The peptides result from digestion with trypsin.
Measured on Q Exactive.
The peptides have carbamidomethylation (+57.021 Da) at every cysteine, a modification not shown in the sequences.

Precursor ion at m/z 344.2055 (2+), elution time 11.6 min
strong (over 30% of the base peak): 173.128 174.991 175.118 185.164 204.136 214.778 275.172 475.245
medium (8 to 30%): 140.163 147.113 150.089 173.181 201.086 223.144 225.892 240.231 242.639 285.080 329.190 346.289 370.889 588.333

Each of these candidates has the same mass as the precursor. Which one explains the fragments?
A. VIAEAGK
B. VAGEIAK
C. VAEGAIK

Answer A: VIAEAGK. Looking at matched b and y ions, we get 5 for A, 2 for B and 2 for C.

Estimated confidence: 99%
Peak identities:
m/z 147.113: y1
m/z 204.136: y2
m/z 275.172: y3
m/z 475.245: y5
m/z 588.333: y6
m/z 185.164: a2